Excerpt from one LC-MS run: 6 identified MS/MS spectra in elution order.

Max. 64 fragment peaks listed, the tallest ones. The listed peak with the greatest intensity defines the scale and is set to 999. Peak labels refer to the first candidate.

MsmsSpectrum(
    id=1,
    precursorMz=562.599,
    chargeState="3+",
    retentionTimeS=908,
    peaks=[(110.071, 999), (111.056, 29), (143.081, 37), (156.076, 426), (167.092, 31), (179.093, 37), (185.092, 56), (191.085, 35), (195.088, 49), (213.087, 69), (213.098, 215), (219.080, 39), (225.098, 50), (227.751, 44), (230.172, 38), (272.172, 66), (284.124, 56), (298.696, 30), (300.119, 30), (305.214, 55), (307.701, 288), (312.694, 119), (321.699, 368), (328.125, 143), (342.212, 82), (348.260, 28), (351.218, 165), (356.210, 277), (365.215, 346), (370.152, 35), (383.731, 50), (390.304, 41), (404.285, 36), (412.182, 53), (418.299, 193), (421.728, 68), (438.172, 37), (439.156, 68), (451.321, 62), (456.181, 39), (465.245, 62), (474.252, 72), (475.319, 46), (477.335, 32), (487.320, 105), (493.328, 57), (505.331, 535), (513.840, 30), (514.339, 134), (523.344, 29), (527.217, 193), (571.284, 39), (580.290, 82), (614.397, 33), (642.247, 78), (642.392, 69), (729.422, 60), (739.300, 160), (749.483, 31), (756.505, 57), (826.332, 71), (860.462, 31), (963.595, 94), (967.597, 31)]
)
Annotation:
110.071 → imm H
505.331 → b2
156.076 → y1
321.699 → b3²⁺
365.215 → b4²⁺
356.210 → b4-H2O²⁺
213.098 → y2
418.299 → b1
527.217 → y5
739.300 → y7
328.125 → y3
312.694 → b3-H2O²⁺
487.320 → b2-H2O
580.290 → b8²⁺
642.247 → y6
474.252 → b6²⁺
826.332 → y8
213.087 → int. PD
642.392 → b3
439.156 → y4-NH3
421.728 → b5-H2O²⁺
465.245 → b6-H2O²⁺
729.422 → b4
185.092 → int. SP
284.124 → int. PDA
305.214 → whole tag
412.182 → int. PDAQ
225.098 → int. SH
195.088 → y2-H2O
390.304 → a1
571.284 → b8-H2O²⁺
219.080 → int. SM
456.181 → y4
438.172 → y4-H2O
370.152 → y7²⁺
191.085 → int. SM-CO
614.397 → a3
477.335 → a2
860.462 → b5
300.119 → int. SPD
Sequences that fit:
1. [TMTpro]-LSHSMSPDAQDGH 99%
Backbone bonds with an ion: 12 of 12; Protein match: Cordon-bleu protein-like 1 (COBLL1, Q53SF7)

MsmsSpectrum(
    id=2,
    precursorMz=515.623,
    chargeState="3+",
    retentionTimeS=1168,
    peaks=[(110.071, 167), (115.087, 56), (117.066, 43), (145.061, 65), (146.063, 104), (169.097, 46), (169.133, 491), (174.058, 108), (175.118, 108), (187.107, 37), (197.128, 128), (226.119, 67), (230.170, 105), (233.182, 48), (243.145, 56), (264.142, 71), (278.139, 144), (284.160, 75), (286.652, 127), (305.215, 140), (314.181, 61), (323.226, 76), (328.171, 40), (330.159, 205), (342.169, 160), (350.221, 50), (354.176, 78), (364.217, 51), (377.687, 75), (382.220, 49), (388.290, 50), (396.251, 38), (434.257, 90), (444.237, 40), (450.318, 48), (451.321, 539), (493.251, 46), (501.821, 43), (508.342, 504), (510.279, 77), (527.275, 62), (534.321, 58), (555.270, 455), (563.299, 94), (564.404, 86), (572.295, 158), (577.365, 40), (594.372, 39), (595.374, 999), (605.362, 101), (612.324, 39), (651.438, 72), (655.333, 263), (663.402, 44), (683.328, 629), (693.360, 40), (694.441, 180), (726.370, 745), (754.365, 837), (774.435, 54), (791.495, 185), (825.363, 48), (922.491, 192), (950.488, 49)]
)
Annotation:
595.374 → y3
754.365 → b6
726.370 → a6
683.328 → b5
451.321 → y1
508.342 → y2
169.133 → int. PV-CO
555.270 → b4
655.333 → a5
330.159 → b2
922.491 → a8
791.495 → y5
694.441 → y4
342.169 → b5²⁺
278.139 → b4²⁺
305.215 → whole tag
197.128 → int. PV
174.058 → b1
146.063 → a1
354.176 → int. PQQ
510.279 → int. RPQQ
284.160 → int. PVS
377.687 → b6²⁺
226.119 → int. PQ
145.061 → int. SG
527.275 → a4
950.488 → b8
382.220 → int. RPQ
169.097 → int. AP
117.066 → int. SG-CO
577.365 → y3-H2O
396.251 → y5²⁺
187.107 → int. VS
Sequences that fit:
1. [Acetyl]-MRPQQAPVSGK[TMTpro] 99%
Backbone bonds with an ion: 9 of 10; Protein match: Golgin subfamily A member 7 (GOLGA7, Q7Z5G4)

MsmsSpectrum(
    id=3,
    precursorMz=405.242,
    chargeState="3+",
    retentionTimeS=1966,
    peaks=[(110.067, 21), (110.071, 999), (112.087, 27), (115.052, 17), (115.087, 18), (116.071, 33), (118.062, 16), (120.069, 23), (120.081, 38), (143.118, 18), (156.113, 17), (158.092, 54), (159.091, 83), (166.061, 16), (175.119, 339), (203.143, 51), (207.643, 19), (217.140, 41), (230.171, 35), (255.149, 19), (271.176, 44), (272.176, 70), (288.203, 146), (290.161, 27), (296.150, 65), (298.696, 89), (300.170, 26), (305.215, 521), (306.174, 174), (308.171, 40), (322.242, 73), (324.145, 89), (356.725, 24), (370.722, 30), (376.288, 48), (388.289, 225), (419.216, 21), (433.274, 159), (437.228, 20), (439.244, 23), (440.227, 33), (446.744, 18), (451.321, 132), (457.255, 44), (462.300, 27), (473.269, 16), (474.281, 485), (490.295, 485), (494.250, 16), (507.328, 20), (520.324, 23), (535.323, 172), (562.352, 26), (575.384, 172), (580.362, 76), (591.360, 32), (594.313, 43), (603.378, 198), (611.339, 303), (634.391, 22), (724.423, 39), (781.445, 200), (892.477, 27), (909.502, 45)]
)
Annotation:
110.071 → imm H
305.215 → whole tag
474.281 → y3
490.295 → b2
175.119 → y1
611.339 → y4
781.445 → y6
603.378 → b3
306.174 → y4²⁺
575.384 → a3
433.274 → b1
288.203 → y2
324.145 → int. HW
159.091 → imm W
272.176 → int. WL-CO
296.150 → int. HW-CO
158.092 → y1-NH3
271.176 → y2-NH3
457.255 → y3-NH3
594.313 → y4-NH3
308.171 → int. GLH
724.423 → y5
370.722 → b4²⁺
112.087 → imm R-NH3
462.300 → a2
300.170 → int. WL
437.228 → int. LHW
473.269 → b2-NH3
494.250 → int. GLHW
Sequences that fit:
1. [TMTpro]-QGLHWLR 99%
Backbone bonds with an ion: 6 of 6

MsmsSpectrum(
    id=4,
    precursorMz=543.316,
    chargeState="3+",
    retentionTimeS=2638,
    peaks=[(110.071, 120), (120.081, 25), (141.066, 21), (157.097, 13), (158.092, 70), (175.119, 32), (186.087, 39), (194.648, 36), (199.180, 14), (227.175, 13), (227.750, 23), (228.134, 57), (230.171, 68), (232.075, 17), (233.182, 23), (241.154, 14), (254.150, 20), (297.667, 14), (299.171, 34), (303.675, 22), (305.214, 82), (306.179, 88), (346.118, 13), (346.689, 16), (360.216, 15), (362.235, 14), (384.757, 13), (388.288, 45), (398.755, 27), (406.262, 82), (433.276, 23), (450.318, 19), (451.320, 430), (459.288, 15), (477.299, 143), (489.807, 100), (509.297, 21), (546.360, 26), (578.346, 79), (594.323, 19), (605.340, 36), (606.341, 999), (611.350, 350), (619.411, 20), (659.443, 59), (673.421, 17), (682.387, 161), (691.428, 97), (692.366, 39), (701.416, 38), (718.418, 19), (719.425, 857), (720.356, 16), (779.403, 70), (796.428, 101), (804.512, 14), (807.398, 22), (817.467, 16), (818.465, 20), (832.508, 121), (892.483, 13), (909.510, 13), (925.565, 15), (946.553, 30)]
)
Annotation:
606.341 → b3
719.425 → b4
451.320 → y1
611.350 → y2
682.387 → y3
477.299 → b2
832.508 → b5
796.428 → y4
691.428 → a4
306.179 → y2²⁺
305.214 → whole tag
406.262 → b1
578.346 → a3
779.403 → y4-NH3
158.092 → int. NA-CO
228.134 → int. LN
186.087 → int. NA
701.416 → b4-H2O
299.171 → int. LNA
946.553 → b6
594.323 → y2-NH3
232.075 → int. AC[Carbamidomethyl]
459.288 → b2-H2O
199.180 → int. LL-CO
297.667 → y2-NH3²⁺
804.512 → a5
909.510 → y5
892.483 → y5-NH3
346.118 → int. NAC[Carbamidomethyl]
227.175 → int. LL
Sequences that fit:
1. [TMTpro]-TAELLNAC[Carbamidomethyl]K[TMTpro] 99%
Backbone bonds with an ion: 8 of 8; Protein match: Aspartate--tRNA ligase, mitochondrial (DARS2, Q6PI48)

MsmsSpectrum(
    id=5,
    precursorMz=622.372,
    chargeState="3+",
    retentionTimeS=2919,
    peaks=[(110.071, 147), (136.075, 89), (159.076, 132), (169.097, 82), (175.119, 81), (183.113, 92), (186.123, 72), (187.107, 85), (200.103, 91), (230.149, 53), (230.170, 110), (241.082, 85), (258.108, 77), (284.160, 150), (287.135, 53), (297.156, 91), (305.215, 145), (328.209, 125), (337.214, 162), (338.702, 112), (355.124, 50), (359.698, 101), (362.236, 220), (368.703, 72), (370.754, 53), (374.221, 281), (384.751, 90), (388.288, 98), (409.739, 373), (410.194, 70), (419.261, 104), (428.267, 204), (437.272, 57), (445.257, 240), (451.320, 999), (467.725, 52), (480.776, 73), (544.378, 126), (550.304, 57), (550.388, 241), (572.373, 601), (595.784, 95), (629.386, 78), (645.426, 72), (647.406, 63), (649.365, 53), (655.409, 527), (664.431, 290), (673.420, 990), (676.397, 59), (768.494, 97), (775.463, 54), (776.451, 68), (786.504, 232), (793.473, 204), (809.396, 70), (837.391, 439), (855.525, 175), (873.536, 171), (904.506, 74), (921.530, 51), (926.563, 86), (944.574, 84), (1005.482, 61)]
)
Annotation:
451.320 → y1
673.420 → b4
572.373 → b3
655.409 → b4-H2O
664.431 → y3
550.388 → y2
786.504 → b5
362.236 → b1
793.473 → y4
855.525 → b6-H2O
873.536 → b6
305.215 → whole tag
159.076 → int. SA
544.378 → a3
768.494 → b5-H2O
200.103 → int. AQ
926.563 → b7-H2O
944.574 → b7
258.108 → int. QE
904.506 → y5-NH3
645.426 → a4
776.451 → y4-NH3
647.406 → y3-NH3
775.463 → y4-H2O
287.135 → int. SAQ
921.530 → y5
Sequences that fit:
1. [TMTpro]-GPLTISAQENVK[TMTpro] 99%
Backbone bonds with an ion: 10 of 11; Protein match: Intersectin-1 (ITSN1, Q15811)

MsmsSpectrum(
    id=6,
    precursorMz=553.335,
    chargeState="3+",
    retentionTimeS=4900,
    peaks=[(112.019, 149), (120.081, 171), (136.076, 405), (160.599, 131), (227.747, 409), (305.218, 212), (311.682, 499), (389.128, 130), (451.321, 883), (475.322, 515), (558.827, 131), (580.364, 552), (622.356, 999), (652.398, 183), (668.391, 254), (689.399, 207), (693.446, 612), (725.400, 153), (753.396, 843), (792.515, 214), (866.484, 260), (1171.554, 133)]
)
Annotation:
622.356 → b3
451.321 → y1
753.396 → b4
693.446 → y3
580.364 → y2
475.322 → b2
866.484 → b5
792.515 → y4
689.399 → b4-CH4SO
725.400 → a4
Sequences that fit:
1. [TMTpro]-GLM[Oxidation]MLVLEK[TMTpro] 99%
Backbone bonds with an ion: 7 of 8; Protein match: RAD50-interacting protein 1 (RINT1, Q6NUQ1)

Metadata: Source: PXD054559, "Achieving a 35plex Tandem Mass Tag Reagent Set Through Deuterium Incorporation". This one is from Homo sapiens. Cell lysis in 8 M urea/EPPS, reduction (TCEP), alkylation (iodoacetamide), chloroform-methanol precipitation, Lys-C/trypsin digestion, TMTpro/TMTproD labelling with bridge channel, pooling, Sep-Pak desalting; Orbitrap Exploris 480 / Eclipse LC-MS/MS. Experimental condition: material: cells. The proteins were cleaved with trypsin. The peptide ions were fragmented by HCD.